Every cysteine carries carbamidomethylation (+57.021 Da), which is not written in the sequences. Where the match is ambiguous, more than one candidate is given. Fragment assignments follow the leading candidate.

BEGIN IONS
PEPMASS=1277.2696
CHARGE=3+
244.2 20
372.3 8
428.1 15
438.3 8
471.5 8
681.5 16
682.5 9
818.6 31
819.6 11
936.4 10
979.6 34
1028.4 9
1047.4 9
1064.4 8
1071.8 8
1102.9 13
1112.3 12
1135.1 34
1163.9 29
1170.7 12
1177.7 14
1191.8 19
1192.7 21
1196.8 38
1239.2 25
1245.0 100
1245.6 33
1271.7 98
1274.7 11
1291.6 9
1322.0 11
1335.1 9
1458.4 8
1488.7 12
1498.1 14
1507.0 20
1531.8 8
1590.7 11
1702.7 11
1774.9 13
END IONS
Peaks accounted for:
| m/z | ion |
|---|---|
| 244.2 | y2 |
| 372.3 | y3 |
| 428.1 | b4 |
| 471.5 | y4 |
| 681.5 | y6 |
| 682.5 | y6 13C |
| 818.6 | y7 |
| 819.6 | y7 13C |
| 936.4 | b18-H3PO4^2 |
| 979.6 | b19-H3PO4^2 |
| 1028.4 | b19^2 or b20-H3PO4^2 |
| 1047.4 | b10-NH3 |
| 1064.4 | b10 |
| 1071.8 | b21-H3PO4^2 |
| 1135.1 | y32^3 |
| 1170.7 | b23-H3PO4^2 |
| 1191.8 | y11-NH3 |
| 1245.0 | prec-H3PO4^3 |
| 1291.6 | y24^2 |
| 1322.0 | y12 |
| 1335.1 | y25^2 or y26-H3PO4^2 |
| 1498.1 | b29-NH3^2 or b29-H2O^2 |
| 1507.0 | b29^2 |
| 1590.7 | y15 |
| 1774.9 | y17 |
Peptide: SPQN(+0.98)SHSHSTPSS(+79.97)SVRPNSPSPTALAFGDHPIVQPK (0.35) or SPQNSHSHSTPSSSVRPNS(+79.97)PSPTALAFGDHPIVQPK as its M+1 isotope (0.15) or S(+79.97)PQNSHSHSTPSSSVRPNSPSPTALAFGDHPIVQPK as its M+1 isotope (0.10) or SPQ(+0.98)NSHSHSTPSS(+79.97)SVRPNSPSPTALAFGDHPIVQPK (0.05)
Precursor neutral mass: 3828.787 Da

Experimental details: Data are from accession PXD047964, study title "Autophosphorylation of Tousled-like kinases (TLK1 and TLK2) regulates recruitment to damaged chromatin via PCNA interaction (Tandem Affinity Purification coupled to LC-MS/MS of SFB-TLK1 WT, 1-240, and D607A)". Biological source: Homo sapiens. Proteolysis was carried out with trypsin. Mass spectrometer: Orbitrap Fusion Lumos. Expect fragment mass errors of up to 0.5 m/z.